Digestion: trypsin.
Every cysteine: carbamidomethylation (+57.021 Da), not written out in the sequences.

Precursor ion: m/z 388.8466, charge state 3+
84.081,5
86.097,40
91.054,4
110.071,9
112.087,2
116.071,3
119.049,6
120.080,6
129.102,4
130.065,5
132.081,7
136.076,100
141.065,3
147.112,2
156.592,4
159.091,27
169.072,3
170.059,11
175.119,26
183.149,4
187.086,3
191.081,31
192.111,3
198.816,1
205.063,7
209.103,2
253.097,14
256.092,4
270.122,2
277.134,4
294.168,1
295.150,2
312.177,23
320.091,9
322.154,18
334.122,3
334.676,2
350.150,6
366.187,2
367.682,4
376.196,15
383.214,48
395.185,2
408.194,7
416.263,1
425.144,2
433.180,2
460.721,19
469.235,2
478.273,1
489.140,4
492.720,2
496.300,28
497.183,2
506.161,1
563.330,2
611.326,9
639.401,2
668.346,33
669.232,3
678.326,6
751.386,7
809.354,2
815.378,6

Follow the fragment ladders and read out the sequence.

The uncharged mass of the precursor at m/z 388.8466 (3+) is 1163.518 Da.

y series (read from the C-terminus; start 19.018, water plus a proton):
y1 175.119: +156.101 = R
y2 312.177: +137.058 = H
y3 383.214: +71.037 = A
y4 496.300: +113.086 = L/I
y5 611.326: +115.026 = D
y6 668.346: +57.020 = G
y7 815.378: +147.032 = M(+15.99)
Remainder from the last y ion to MH+: 349.15 = a gap, perhaps W + Y

b series, read from the N-terminus, starting from a proton (1.007):
b2 350.150: +349.143 = a gap, perhaps W + Y
b3 497.183: +147.033 = M(+15.99)
b5 669.232: +172.049 = a gap, perhaps D + G

From these steps alone: [349.143 Da]M[+15.9949]GDLAHR. I and L are not distinguished.

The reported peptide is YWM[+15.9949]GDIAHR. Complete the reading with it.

- YW: calculated 349.143, observed 349.143
Whole peptide: calculated 1163.518 Da, measured 1163.518.

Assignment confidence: 99%
Fragment assignments:
86.097	immonium L/I
110.071	immonium H
112.087	immonium R-17
136.076	immonium Y
156.592	y2^2
159.091	immonium W
175.119	y1
192.111	y3^2
205.063	internal-M[+15.9949]G
209.103	internal-AH
294.168	y2-18
295.150	y2-17
312.177	y2
320.091	internal-M[+15.9949]GD
322.154	a2
334.122	internal-WM[+15.9949]
334.676	y6^2
350.150	b2
366.187	y3-17
376.196	y7-64^2
383.214	y3
408.194	y7^2
492.720	y8-17^2
496.300	y4
497.183	b3
611.326	y5
668.346	y6
669.232	b5
751.386	y7-64
815.378	y7